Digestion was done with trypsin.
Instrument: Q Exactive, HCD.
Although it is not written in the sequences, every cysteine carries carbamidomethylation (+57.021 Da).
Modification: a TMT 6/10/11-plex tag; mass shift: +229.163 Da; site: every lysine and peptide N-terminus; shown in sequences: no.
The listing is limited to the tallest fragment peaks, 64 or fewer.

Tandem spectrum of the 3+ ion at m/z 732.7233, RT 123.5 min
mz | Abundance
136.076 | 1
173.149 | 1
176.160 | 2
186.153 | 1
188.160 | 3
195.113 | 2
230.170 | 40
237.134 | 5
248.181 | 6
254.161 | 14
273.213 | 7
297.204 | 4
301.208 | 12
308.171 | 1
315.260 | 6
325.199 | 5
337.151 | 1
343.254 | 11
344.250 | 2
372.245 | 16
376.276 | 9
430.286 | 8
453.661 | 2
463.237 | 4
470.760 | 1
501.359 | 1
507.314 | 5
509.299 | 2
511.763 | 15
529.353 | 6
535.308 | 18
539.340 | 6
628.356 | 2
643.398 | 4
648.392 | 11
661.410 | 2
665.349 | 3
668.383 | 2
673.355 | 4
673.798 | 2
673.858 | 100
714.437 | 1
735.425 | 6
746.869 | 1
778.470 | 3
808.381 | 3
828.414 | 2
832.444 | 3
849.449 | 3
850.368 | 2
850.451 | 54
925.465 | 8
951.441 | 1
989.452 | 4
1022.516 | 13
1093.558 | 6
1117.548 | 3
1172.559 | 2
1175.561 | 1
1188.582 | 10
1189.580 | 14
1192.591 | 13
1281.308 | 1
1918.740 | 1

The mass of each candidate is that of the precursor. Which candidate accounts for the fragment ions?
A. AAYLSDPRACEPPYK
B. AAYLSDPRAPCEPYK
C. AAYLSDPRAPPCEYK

C, i.e. AAYLSDPRAPPCEYK.

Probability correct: 99%
Explained peaks:
m/z 136.076: imm Y
m/z 195.113: internal PP
m/z 230.170: whole tag
m/z 254.161: internal PR
m/z 273.213: a1+
m/z 301.208: b1+
m/z 325.199: internal PRA
m/z 344.250: a2+
m/z 372.245: b2+
m/z 376.276: y1+
m/z 463.237: y5++
m/z 507.314: a3+
m/z 511.763: y6++
m/z 535.308: b3+
m/z 539.340: y2+
m/z 648.392: b4+
m/z 665.349: y9-NH3++
m/z 668.383: y3+
m/z 673.858: y9++
m/z 735.425: b5+
m/z 828.414: y4+
m/z 832.444: b6-H2O+
m/z 850.451: b6+
m/z 925.465: y5+
m/z 1022.516: y6+
m/z 1093.558: y7+